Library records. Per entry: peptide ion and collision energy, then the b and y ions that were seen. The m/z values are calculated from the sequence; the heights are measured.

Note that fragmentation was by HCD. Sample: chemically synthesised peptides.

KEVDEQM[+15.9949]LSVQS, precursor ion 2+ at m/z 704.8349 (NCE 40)
729.341 ... 999 "b6"
234.108 ... 771 "y2"
438.692 ... 600 "b7^2"
106.050 ... 571 "y1"
357.213 ... 514 "b3"
876.377 ... 485 "b7"
472.240 ... 457 "b4"
601.283 ... 400 "b5"
258.145 ... 257 "b2"
365.174 ... 228 "b6^2"
1076.493 ... 143 "b9"
989.461 ... 114 "b8"

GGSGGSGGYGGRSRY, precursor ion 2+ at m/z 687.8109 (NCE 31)
597.274 ... 999 "b14^2"
425.214 ... 220 "y3"
587.273 ... 200 "y12^2"
630.789 ... 180 "y13^2"
202.082 ... 150 "b3"
558.763 ... 130 "y11^2"
316.125 ... 110 "b5"
486.736 ... 100 "y9^2"
950.407 ... 100 "b12"
259.104 ... 90 "b4"
659.300 ... 90 "y14^2"
530.252 ... 80 "y10^2"
338.182 ... 70 "y2"
403.157 ... 70 "b6"
680.263 ... 70 "b9"
458.225 ... 50 "y8^2"
695.358 ... 50 "y6"
972.465 ... 40 "y9"
115.050 ... 30 "b2"
429.714 ... 30 "y7^2"
460.179 ... 30 "b7"
1037.439 ... 30 "b13"
182.081 ... 20 "y1"
517.200 ... 20 "b8"
915.443 ... 20 "y8"
1059.497 ... 20 "y10"

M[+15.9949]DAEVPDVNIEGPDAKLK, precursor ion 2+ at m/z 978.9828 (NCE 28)
1395.748 ... 999 "y13"
463.149 ... 639 "b4"
562.218 ... 420 "b5"
334.107 ... 230 "b3"
263.070 ... 180 "b2"
698.378 ... 170 "y13^2"
728.430 ... 150 "y7"
1084.600 ... 120 "y10"
857.473 ... 110 "y8"
1183.668 ... 90 "y11"
1494.816 ... 90 "y14"
847.952 ... 80 "y16^2"
459.329 ... 70 "y4"
747.912 ... 70 "y14^2"
873.366 ... 50 "b8"
388.292 ... 30 "y3"
671.409 ... 30 "y6"
774.297 ... 30 "b7"
1100.493 ... 30 "b10"
1298.695 ... 30 "y12"
1623.859 ... 30 "y15"
1229.535 ... 20 "b11"
260.197 ... 10 "y2"

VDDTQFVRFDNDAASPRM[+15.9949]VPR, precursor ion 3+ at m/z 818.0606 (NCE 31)
500.771 ... 999 "y9^2"
615.306 ... 300 "y11^2"
1452.639 ... 250 "b12"
1223.569 ... 150 "b10"
175.119 ... 100 "y1"
272.172 ... 100 "y2"
330.130 ... 100 "b3"
215.103 ... 50 "b2"
431.177 ... 50 "b4"
746.354 ... 50 "y13^2"

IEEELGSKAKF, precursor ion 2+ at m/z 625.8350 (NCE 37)
243.134 ... 999 "b2"
637.367 ... 440 "y6"
372.177 ... 290 "b3"
750.451 ... 260 "y7"
294.181 ... 220 "y2"
1008.536 ... 220 "y9"
493.313 ... 130 "y4"
501.219 ... 130 "b4"
879.493 ... 130 "y8"
166.086 ... 120 "y1"
365.218 ... 120 "y3"
580.345 ... 90 "y5"
1137.579 ... 90 "y10"
375.729 ... 40 "y7^2"
569.293 ... 40 "y10^2"
440.250 ... 30 "y8^2"
504.772 ... 30 "y9^2"
957.489 ... 20 "b9"

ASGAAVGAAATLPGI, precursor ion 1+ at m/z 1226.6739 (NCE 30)
656.336 ... 999 "b9"
585.299 ... 886 "b8"
457.241 ... 577 "b6"
286.176 ... 566 "y3"
727.373 ... 453 "b10"
514.262 ... 433 "b7"
358.172 ... 402 "b5"
828.421 ... 227 "b11"
287.135 ... 185 "b4"
399.260 ... 124 "y4"
941.505 ... 124 "b12"
216.098 ... 51 "b3"
159.076 ... 10 "b2"

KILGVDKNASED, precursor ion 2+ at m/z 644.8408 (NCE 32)
1047.495 ... 999 "y10"
934.411 ... 473 "y9"
242.186 ... 298 "b2"
355.270 ... 263 "b3"
578.322 ... 263 "b11^2"
511.360 ... 228 "b5"
778.321 ... 228 "y7"
1160.579 ... 228 "y11"
663.294 ... 175 "y6"
939.562 ... 123 "b9"
626.387 ... 105 "b6"
350.119 ... 88 "y3"
513.801 ... 88 "b10^2"
1026.594 ... 88 "b10"
134.045 ... 70 "y1"
263.087 ... 70 "y2"
470.285 ... 70 "b9^2"
877.390 ... 70 "y8"
754.482 ... 53 "b7"
412.292 ... 35 "b4"
535.199 ... 35 "y5"
868.525 ... 35 "b8"